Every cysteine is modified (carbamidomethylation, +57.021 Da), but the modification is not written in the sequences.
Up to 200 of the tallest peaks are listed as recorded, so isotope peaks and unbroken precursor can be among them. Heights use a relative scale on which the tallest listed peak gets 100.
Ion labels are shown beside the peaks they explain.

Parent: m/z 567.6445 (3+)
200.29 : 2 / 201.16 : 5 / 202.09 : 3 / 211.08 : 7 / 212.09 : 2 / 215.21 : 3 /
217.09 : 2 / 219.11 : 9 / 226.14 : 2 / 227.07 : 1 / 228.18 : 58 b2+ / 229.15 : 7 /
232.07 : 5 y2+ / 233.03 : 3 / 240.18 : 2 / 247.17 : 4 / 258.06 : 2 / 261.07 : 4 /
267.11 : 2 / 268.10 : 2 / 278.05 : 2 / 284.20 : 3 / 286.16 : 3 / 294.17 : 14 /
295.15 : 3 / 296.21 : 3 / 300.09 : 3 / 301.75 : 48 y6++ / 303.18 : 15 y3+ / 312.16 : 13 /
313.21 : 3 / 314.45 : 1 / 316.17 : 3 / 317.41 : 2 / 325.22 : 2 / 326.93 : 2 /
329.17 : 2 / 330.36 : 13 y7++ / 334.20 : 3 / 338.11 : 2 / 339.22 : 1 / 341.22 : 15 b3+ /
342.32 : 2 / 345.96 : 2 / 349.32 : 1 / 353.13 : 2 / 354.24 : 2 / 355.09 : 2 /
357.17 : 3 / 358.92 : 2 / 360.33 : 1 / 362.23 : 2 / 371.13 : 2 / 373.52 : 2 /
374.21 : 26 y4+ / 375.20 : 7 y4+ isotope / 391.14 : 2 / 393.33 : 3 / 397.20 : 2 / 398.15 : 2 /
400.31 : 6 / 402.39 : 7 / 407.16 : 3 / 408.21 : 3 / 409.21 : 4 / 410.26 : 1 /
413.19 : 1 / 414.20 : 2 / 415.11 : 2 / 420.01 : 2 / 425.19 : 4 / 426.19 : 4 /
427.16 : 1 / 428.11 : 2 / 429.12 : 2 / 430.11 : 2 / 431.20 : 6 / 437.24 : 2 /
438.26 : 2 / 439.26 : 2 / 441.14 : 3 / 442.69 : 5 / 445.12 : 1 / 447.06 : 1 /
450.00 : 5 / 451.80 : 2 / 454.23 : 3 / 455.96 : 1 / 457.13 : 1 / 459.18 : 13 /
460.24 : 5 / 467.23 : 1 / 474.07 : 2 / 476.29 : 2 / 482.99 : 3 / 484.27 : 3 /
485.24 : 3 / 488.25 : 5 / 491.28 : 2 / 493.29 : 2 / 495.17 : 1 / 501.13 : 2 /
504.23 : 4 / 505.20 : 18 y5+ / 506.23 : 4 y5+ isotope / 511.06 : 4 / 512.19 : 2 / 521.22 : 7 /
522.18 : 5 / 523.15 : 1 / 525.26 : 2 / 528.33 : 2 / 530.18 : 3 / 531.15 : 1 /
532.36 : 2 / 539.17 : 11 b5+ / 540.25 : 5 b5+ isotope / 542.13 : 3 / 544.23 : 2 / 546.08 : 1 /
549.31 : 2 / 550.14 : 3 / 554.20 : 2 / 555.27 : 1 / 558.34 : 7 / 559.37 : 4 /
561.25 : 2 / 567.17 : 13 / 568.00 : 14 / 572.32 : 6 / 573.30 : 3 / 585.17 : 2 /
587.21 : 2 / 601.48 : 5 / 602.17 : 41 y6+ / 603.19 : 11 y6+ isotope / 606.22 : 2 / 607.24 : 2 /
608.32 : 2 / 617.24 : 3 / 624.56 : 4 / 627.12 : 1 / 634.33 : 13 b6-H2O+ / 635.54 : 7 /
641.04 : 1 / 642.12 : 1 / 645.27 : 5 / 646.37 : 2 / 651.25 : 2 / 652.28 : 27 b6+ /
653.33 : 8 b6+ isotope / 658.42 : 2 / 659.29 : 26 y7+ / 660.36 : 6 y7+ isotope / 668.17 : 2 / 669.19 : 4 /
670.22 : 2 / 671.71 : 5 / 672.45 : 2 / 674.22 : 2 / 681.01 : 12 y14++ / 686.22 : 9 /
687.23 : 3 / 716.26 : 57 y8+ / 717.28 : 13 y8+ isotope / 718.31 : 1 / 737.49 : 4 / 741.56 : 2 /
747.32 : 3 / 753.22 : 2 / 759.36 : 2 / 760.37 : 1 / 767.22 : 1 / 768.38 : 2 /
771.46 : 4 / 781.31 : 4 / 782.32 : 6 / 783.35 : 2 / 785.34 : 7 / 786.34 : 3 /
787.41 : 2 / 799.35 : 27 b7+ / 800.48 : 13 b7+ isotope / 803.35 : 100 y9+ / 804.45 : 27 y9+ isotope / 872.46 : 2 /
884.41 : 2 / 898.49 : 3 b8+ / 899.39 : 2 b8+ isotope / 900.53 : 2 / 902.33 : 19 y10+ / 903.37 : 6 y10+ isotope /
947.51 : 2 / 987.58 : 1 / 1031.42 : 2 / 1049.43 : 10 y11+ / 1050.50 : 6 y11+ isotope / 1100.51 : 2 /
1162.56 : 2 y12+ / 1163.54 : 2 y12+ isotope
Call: INIPTIFVSGGPMAAGR
Conf.: 0.99
Modified residues: none; Share of listed intensity explained: 56%; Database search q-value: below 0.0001; Taxon: Bacillus subtilis; Observed mass: 1699.912 Da; Order not shown by the fragments: I1-N2, P4-T5, G16-R17

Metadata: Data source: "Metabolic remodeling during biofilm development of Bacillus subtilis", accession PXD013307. The specimen is from Bacillus subtilis subsp. subtilis NCIB 3610 = ATCC 6051 = DSM 10. Sample conditions: strain: NCIB 3610; material: pellicle biofilm cells; time: 28 h. Proteins were subjected to digestion with trypsin. Precursors were fragmented using HCD. Fragment tolerance: 0.5 m/z.